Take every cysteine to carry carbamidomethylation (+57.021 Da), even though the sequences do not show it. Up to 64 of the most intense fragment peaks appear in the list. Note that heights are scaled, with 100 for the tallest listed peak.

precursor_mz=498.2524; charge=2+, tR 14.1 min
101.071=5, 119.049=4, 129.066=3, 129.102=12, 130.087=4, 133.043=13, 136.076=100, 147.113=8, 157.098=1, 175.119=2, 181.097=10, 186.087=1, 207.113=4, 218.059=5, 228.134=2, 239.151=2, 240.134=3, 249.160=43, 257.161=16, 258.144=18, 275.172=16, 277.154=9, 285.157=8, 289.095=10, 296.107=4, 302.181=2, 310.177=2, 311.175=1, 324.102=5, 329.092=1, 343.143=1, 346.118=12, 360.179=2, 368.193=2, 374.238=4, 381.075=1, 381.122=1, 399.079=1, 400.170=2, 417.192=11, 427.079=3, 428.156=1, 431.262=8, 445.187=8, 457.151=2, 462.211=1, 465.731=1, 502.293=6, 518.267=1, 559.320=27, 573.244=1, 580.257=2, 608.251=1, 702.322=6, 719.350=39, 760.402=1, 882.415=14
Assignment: IYCGAGVQK
Confidence in the match: very high
Modifications: only the fixed ones; Backbone bonds with an ion: 8 of 8; Protein's organism: Homo sapiens
Identified fragments:
y1+: 147.113
y2+: 275.172
y3+: 374.238
y4+: 431.262
y5+: 502.293
y6+: 559.320
y7+: 719.350
y7++: 360.179
y8+: 882.415
b2+: 277.154
y1-H2O+: 129.102
y1-NH3+: 130.087
y2-H2O+: 257.161
y2-NH3+: 258.144
y7-NH3+: 702.322
a2+: 249.160
int. GA: 129.066
int. GV: 157.098
int. GAG: 186.087
int. CG: 218.059
int. VQ: 228.134
int. GVQ: 285.157
int. CGA: 289.095
int. YC-CO: 296.107
int. YC: 324.102
int. CGAG: 346.118
int. YCG: 381.122
imm Q: 101.071
imm C(cam): 133.043
imm Y: 136.076

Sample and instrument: organism=Homo sapiens. The sample: strain: HepG2; material: cells; genotype: FLAG-tagged Fam20C overexpression; extract: anti-FLAG immunoprecipitation, in-gel digest. For digestion, trypsin was used. Instrument: Q Exactive, HCD.